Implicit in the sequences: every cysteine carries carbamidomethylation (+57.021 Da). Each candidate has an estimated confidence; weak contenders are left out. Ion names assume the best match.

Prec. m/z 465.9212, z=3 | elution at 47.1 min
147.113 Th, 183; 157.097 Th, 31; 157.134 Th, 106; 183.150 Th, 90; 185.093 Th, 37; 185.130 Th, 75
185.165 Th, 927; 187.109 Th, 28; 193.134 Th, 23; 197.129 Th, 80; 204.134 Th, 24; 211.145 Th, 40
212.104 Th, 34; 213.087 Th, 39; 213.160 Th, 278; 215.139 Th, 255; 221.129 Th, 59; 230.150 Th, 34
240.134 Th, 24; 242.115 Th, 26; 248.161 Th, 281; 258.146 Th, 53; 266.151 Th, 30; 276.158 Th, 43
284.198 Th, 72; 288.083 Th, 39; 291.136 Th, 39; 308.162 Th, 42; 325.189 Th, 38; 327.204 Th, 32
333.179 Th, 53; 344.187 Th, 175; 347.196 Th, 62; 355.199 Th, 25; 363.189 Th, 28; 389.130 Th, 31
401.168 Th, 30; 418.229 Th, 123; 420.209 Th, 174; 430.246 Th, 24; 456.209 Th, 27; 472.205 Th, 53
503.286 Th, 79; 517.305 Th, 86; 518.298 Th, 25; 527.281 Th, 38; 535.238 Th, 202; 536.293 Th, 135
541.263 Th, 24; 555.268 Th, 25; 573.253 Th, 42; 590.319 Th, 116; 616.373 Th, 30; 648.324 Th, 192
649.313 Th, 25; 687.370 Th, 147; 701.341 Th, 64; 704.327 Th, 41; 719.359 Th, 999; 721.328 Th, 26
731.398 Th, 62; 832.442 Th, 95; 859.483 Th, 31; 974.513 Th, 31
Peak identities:
147.113	y(1) +K
276.158	y(2) +E
347.196	y(3) +A
418.229	y(4) +A
517.305	y(5) +V
616.373	y(6) +V
731.398	y(7) +D
859.483	y(8) +K
430.246	y(8) 2+
974.513	y(9) +D
536.293	y(10) 2+ +P
212.104	b(2) +NP
325.189	b(3) +L
333.179	b(6) 2+ +PDK
258.146	y(2)-H2O
527.281	y(10)-H2O 2+
308.162	b(3)-NH3
648.324	b(6)-NH3
Best match: NPLPDKDVVAAEK
Probability: 99%
Mods: none | Formula: C61H102N16O21 | Matched intensity: 20% | Bond coverage: 11 of 12 | From protein: Thymosin beta (733028, A0A8R2M5U8) | Residues: 144-156 | Taxon: Bombyx mori | Stretches of unproven order: N1-P2
Probably mixed in: VIALDGDTK/2 at m/z 466.26, with b(2) 213.160, y(2) 248.161, b(3) 284.198, y(3) 363.189, y(4) 420.209, y(5) 535.238, y(7) 719.359, y(8) 832.442

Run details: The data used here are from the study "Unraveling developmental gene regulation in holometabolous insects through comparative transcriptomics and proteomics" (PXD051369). The sample analysed here came from Bombyx mori. Experimental condition: material: whole animal; time: pupa, day 3 post-pupation; stage: pupa. Digestion enzyme: trypsin. Tandem mass spectra were obtained on Orbitrap Exploris 480 by means of HCD fragmentation.